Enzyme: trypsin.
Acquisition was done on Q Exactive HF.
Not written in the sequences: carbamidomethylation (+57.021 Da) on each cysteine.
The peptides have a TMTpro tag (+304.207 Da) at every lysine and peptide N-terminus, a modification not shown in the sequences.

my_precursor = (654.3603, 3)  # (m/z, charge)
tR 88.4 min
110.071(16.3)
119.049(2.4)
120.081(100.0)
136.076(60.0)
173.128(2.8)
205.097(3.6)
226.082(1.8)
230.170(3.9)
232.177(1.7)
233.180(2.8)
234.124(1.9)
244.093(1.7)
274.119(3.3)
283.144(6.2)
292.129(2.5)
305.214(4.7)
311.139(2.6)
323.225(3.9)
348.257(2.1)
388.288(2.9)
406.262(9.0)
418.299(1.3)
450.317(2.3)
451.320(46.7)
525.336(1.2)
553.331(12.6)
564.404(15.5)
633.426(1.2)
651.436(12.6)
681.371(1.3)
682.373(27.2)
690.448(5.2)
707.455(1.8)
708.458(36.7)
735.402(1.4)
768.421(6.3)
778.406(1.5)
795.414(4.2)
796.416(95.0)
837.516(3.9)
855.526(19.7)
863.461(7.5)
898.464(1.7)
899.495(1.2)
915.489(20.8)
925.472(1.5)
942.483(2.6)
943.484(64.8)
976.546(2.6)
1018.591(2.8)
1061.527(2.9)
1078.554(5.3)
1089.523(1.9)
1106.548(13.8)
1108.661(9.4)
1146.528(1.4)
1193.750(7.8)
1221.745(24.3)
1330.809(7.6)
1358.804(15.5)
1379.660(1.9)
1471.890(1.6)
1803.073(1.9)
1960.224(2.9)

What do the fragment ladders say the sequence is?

With m/z 654.3603 and charge 3+, the precursor has a neutral mass of 1960.059 Da.

Beginning at water plus a proton (19.018), read the y ions from the C-terminus:
y1 451.320: +432.302 = K(+304.21)
y2 564.404: +113.084 = L/I
y3 651.436: +87.032 = S
y4 708.458: +57.022 = G
y5 855.526: +147.068 = F
y6 1018.591: +163.065 = Y
Spacing between the final y ion and MH+: 942.48 = an unresolved gap

From the N-terminus, the b series, with one proton (1.007) as its origin:
b1 406.262: +405.255 = T with the terminal +304.21
b2 553.331: +147.069 = F
b3 682.373: +129.042 = E
b4 796.416: +114.043 = N
b5 943.484: +147.068 = F
b6 1106.548: +163.064 = Y

We match the spectrum to TFENFYFGSLK, calculated mass 1960.059 Da. Note that the steps do not separate L from I.

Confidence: high
Peak identities: immonium F at 120.081 | immonium Y at 136.076 | internal FG at 205.097 | internal EN-H2O at 226.082 | internal EN at 244.093 | internal FGS-H2O at 274.119 | internal FY-CO at 283.144 | internal FGS at 292.129 | tag ion at 305.214 | internal FY at 311.139 | b1 at 406.262 | y1 at 451.320 | a2 at 525.336 | b2 at 553.331 | y2 at 564.404 | y3-H2O at 633.426 | y3 at 651.436 | b3 at 682.373 | y4-H2O at 690.448 | y4 at 708.458 | a4 at 768.421 | y10^2 at 778.406 | b4 at 796.416 | y5-H2O at 837.516 | y5 at 855.526 | a5 at 915.489 | b5-H2O at 925.472 | b5 at 943.484 | y6 at 1018.591 | a6 at 1078.554 | b6-NH3 at 1089.523 | b6 at 1106.548 | b9-H2O at 1379.660